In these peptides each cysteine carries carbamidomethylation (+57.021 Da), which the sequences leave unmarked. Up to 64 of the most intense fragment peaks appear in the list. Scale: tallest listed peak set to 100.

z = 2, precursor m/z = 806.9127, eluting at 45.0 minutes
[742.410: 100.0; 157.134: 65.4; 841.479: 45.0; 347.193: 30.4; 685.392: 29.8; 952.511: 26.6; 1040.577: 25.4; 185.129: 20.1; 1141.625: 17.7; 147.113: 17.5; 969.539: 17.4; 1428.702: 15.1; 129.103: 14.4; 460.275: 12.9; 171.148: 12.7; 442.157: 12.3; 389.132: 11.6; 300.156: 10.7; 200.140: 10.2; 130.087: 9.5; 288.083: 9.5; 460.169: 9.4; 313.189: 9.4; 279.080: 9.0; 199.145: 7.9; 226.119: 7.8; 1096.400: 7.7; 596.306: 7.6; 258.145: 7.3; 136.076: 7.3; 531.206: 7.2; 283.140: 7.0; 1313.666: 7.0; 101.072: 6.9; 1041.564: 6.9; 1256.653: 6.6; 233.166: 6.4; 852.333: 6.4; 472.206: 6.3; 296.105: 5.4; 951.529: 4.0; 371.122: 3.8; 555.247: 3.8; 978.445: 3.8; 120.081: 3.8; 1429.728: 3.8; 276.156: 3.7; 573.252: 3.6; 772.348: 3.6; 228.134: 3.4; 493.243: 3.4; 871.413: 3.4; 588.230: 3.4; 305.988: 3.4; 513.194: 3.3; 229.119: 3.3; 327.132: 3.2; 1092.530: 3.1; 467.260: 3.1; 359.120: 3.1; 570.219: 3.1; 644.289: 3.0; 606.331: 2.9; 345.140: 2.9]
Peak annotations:
147.113	y1
276.156	y2
347.193	y3
460.275	y4
685.392	y6
742.410	y7
841.479	y8
969.539	y9
1040.577	y10
1141.625	y11
1256.653	y12
1313.666	y13
1428.702	y14
185.129	b2
300.156	b3
472.206	b5
573.252	b6
644.289	b7
772.348	b8
871.413	b9
129.103	y1-H2O
130.087	y1-NH3
258.145	y2-H2O
951.529	y9-H2O
952.511	y9-NH3
555.247	b6-H2O
157.134	a2
200.140	internal QV-CO
226.119	internal PQ
228.134	internal QV
229.119	internal ID
283.140	internal GPQ
288.083	internal DGD
313.189	internal QIA
345.140	internal GDTA
389.132	internal DGDT
101.072	imm Q
Matches:
- AIDGDTAQVGPQIAEK (99%)
Monoisotopic mass: 1611.8104 Da
Backbone bonds with an ion: 13 of 15
Protein: Electron transfer flavoprotein small subunit (etfB1, Q188I4)
Protein's organism: Clostridioides difficile

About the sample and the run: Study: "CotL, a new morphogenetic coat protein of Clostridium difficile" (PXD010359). Species sampled: Clostridioides difficile 630. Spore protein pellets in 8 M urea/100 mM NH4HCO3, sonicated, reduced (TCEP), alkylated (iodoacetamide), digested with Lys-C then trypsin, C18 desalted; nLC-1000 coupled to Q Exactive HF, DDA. Experimental condition: strain: 630; material: spores; extract: total spore proteins, urea 8 M. The proteins were cleaved with trypsin. Fragmentation by HCD; spectra measured on Q Exactive HF.